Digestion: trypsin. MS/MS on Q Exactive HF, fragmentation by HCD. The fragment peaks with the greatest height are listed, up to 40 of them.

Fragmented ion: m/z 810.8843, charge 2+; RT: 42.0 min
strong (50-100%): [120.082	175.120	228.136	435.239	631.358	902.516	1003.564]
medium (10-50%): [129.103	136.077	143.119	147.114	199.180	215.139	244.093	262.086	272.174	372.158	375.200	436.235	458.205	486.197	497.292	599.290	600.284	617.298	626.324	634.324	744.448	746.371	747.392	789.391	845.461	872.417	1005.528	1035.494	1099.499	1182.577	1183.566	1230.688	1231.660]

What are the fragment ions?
[(175.120, "y1 +R"), (272.174, "y2 +P"), (497.292, "y5 +GPA"), (626.324, "y6 +E"), (789.391, "y7 +Y"), (1099.499, "y9 +YM[+15.9949]"), (228.136, "b2 +IN"), (375.200, "b3 +F"), (1035.494, "y9-CH4SO"), (120.082, "imm F"), (136.077, "imm Y")]

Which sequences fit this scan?
INFFYM[+15.9949]YEGPAPR
Certainty: secure, 99%
Looks chimeric with: ELM[+15.9949]NLTGTIPVPYR/2 at m/z 810.43, with y3 435.239, b5 617.298, y5 631.358, y6 744.448, y8 902.516, y9 1003.564, y11 1230.688